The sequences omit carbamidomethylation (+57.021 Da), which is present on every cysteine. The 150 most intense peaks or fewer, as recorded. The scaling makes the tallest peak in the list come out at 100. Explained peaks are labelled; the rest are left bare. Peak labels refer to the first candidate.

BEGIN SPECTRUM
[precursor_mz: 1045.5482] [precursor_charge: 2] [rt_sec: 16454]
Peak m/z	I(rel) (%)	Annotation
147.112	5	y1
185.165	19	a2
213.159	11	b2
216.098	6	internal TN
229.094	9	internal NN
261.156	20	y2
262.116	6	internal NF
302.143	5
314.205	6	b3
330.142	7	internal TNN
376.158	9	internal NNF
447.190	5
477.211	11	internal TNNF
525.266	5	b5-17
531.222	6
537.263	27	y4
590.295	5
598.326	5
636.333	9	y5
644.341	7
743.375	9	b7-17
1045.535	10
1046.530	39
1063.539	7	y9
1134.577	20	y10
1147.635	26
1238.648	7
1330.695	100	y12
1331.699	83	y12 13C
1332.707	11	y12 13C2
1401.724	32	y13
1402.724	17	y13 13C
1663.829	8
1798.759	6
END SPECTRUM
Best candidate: VITNNFAPVAANELVFENK
Confidence in the match: very high, 99%
Runners-up: none in contention
Molecular formula: C95H148N24O29
Bonds covered: 10 of 18
From protein: PDZ domain-containing protein (TRIADDRAFT_52081, B3RLQ2)
Position in protein: 485-503
Neutral mass: 2089.082 Da
Stretches of unproven order: V1-I2, N4-F6, P8-V9, A11-L14, F16-E17

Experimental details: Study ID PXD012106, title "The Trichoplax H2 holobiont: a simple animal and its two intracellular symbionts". Species: Trichoplax sp. H2. Experimental condition: material: whole animals. Peptides were generated by digestion with trypsin. The measurements used Q Exactive as the mass spectrometer and HCD for fragmentation.